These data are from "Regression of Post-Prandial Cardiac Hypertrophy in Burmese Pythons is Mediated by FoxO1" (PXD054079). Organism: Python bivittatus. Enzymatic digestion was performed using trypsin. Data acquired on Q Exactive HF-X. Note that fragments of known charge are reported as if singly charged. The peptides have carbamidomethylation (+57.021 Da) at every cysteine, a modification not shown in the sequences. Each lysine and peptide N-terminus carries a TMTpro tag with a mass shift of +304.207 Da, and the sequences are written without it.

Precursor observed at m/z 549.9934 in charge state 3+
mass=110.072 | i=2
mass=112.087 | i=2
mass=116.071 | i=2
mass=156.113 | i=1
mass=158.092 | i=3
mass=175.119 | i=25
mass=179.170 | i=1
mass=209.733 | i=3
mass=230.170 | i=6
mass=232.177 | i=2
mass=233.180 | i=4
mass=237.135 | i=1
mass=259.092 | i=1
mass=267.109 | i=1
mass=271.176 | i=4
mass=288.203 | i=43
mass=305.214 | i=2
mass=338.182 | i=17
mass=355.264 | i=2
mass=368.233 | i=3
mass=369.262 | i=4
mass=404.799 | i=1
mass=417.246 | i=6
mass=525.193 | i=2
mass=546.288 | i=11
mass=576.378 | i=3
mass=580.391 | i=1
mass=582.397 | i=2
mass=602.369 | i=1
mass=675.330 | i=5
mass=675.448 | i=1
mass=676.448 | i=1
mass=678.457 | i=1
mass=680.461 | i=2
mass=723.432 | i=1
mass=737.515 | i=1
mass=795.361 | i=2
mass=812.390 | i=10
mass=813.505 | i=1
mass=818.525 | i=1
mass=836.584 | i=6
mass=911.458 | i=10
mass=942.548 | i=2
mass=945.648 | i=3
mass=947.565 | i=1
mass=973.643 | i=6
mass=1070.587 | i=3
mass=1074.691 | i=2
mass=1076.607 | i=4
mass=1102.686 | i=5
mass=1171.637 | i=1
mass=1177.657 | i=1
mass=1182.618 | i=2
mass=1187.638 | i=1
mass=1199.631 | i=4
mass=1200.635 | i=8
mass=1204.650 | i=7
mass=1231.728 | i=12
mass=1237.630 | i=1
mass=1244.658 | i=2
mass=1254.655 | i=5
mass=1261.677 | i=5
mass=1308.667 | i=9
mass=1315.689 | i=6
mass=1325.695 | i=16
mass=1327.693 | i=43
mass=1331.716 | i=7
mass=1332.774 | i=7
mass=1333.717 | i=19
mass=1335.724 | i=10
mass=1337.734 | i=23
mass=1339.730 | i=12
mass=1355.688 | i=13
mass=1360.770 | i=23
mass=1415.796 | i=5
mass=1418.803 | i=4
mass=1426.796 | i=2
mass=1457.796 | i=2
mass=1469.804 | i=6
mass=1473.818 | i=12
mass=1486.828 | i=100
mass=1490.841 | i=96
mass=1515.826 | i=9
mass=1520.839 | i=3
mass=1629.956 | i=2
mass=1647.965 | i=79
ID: KVHEEEIR
Est. probability: 99%
Calculated monoisotopic mass: 1646.9601 Da
Share of listed intensity explained: 35%
Backbone bonds with an ion: 7 of 7
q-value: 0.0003
Protein: Desmin (DES, A0A9F2KTA2)
Protein's organism: Python bivittatus
Measured neutral mass: 1646.958 Da
Order taken from the database: none
What each peak is: {"H immonium": 110.07, "R-NH3 immonium": 112.09, "y1-NH3": 158.09, "y1": 175.12, "y2-NH3": 271.18, "y2": 288.20, "intact tag": 305.21, "b1++": 369.26, "y3": 417.25, "HEEE internal": 525.19, "y4": 546.29, "y5": 675.33, "b1": 737.52, "y6-NH3": 795.36, "y6": 812.39, "b2": 836.58, "y7": 911.46, "a3": 945.65, "b3": 973.64, "a4": 1074.69, "b4": 1102.69, "b5": 1231.73, "a6": 1332.77, "b6": 1360.77, "precursor": 1647.97}